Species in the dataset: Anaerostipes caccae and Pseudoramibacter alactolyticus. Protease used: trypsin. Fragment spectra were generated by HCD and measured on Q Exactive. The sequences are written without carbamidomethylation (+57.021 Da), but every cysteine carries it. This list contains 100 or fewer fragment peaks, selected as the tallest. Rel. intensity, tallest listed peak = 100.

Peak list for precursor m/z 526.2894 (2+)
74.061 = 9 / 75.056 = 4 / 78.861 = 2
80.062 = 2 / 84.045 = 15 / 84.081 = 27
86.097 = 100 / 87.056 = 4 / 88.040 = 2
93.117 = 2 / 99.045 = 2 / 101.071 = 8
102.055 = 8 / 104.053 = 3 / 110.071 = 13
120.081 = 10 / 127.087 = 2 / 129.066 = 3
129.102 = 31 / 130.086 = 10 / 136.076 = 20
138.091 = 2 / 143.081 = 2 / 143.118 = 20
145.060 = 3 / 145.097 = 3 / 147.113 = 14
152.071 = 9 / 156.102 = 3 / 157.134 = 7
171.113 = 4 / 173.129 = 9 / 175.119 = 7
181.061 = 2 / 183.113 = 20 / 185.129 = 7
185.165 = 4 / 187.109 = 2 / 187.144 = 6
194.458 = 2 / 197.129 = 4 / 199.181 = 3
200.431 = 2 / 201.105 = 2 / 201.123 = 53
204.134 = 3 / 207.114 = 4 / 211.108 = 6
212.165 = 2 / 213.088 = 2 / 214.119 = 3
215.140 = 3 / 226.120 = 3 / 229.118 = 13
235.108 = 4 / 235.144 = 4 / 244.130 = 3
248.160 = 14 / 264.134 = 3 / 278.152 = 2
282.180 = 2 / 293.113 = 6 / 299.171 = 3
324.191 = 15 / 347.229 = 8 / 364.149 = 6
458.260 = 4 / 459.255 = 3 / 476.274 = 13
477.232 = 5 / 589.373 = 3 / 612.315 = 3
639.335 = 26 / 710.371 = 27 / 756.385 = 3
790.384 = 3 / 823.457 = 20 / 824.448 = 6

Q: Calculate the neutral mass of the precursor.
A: 1050.564 Da, from (m/z − 1.00728) × 2.

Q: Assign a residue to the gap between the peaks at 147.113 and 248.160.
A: The gap amounts to 101.047; the matching residue is threonine (T) at residue mass 101.048.

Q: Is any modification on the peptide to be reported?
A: No, none to report.

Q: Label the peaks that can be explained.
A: 147.113: y1+, 248.160: y2+, 347.229: y3+, 476.274: y4+, 639.335: y5+, 710.371: y6+, 823.457: y7+, 229.118: b2+, 129.102: y1-H2O+, 130.086: y1-NH3+, 458.260: y4-H2O+, 211.108: b2-H2O+, 324.191: b3-H2O+, 102.055: a1+, 201.123: a2+, 157.134: int. LA-CO, 185.129: int. LA, 207.114: int. AY-CO, 235.108: int. AY, 293.113: int. YE, 364.149: int. AYE, 477.232: int. LAYE, 74.061: imm(T), 84.045: imm(E-H2O), 84.081: imm(K-NH3), 86.097: imm(L/I), 136.076: imm(Y)

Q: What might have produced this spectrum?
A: EVLAYEVTK
Confidence: 99%

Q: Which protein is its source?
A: Tyrosine--tRNA ligase (tyrS, B0ME17, Anaerostipes caccae), residues 292 to 300.

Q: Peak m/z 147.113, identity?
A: At m/z 147.113: y1+, corresponding to the last residue (K), charge 1+.

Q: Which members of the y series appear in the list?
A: y1, y2, y3, y4, y5, y6 and y7.